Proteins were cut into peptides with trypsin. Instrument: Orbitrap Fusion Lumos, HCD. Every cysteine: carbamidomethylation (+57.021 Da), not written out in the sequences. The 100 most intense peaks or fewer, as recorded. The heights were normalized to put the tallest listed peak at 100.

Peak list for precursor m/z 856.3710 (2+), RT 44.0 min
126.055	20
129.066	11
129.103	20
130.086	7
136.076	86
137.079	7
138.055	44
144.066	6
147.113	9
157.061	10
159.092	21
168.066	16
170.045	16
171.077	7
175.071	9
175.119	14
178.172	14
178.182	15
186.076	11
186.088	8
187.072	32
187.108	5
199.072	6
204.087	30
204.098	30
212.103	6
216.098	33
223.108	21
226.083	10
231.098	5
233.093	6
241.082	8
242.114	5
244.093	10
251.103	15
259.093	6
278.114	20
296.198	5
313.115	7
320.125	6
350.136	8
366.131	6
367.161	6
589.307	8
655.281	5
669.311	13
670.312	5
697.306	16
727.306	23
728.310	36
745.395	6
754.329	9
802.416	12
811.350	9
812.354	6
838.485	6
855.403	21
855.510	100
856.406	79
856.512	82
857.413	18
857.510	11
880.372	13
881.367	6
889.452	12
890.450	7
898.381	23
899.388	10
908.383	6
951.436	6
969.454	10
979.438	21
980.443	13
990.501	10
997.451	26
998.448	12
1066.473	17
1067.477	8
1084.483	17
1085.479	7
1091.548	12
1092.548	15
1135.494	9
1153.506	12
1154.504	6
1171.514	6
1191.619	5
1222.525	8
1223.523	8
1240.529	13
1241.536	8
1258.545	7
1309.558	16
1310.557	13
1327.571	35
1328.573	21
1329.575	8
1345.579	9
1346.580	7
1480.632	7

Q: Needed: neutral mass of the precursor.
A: 1710.727 Da, found by subtracting 1.00728 from the m/z and multiplying the difference by 2.

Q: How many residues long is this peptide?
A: Peptide length = 17 residues.

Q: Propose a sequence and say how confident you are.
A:
- TNWTGHGGSVSSSSYNA (confidence 99%)

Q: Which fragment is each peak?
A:
imm(Y)	136.08
imm(Y) isotope	137.08
int. SS-H2O	157.06
imm(W)	159.09
int. SS	175.07
y2-H2O	186.09
y2-NH3	187.07
int. SV	187.11
b2-NH3	199.07
y2	204.10
b2	216.10
int. SY-CO	223.11
int. SY-H2O	233.09
int. SY	251.10
int. YN	278.11
y3-NH3	350.14
y3	367.16
a6	669.31
a6 isotope	670.31
b6	697.31
b7	754.33
b8	811.35
b8 isotope	812.35
b9-H2O	880.37
b9-H2O isotope	881.37
b9	898.38
b9 isotope	899.39
a10	969.45
b10-H2O	979.44
b10-H2O isotope	980.44
b10	997.45
b10 isotope	998.45
b11-H2O	1066.47
b11-H2O isotope	1067.48
b11	1084.48
b11 isotope	1085.48
b12-H2O	1153.51
b12-H2O isotope	1154.50
b12	1171.51
b13-H2O	1240.53
b13-H2O isotope	1241.54
b13	1258.55
b14-H2O	1327.57
b14-H2O isotope	1328.57
b14-H2O 2nd isotope	1329.58
b14	1345.58
b14 isotope	1346.58